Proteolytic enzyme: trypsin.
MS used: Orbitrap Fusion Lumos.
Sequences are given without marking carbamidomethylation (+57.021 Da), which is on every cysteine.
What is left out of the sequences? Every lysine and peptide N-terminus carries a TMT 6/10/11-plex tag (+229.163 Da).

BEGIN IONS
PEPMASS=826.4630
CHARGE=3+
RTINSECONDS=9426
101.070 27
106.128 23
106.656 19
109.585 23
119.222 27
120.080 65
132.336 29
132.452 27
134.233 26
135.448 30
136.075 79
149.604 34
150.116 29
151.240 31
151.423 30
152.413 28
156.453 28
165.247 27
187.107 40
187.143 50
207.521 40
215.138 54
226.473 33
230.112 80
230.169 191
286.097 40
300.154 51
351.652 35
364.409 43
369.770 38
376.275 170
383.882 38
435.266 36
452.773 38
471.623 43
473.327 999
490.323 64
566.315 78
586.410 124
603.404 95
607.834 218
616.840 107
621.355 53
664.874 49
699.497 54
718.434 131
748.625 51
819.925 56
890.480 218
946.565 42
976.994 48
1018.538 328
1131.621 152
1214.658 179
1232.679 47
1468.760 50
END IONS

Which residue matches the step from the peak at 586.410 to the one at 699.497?
Here the gap is 113.087, a match for leucine or isoleucine (L/I) with its residue mass of 113.084.

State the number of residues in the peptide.
The peptide has 18 residues.

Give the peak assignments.
376.275  y1
473.327  y2
586.410  y3
699.497  y4
946.565  y6
490.323  b2
603.404  b3
718.434  b4
890.480  b6
1018.538  b7
1131.621  b8
1232.679  b9
664.874  y10-18^2+
1214.658  b9-18
187.143  internal LT-28
215.138  internal LT
300.154  internal LAD
101.070  immonium Q
120.080  immonium F
230.169  intact tag

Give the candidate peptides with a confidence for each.
  LFLDGDQLTLADCSLLPK (almost certain)

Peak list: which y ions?
y1, y2, y3, y4 and y6.

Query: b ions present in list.
b2, b3, b4, b6, b7, b8 and b9.

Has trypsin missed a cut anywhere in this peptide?
Missed sites: 0.

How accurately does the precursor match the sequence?
The deviation from the calculated m/z of 826.4624 is +0.8 ppm.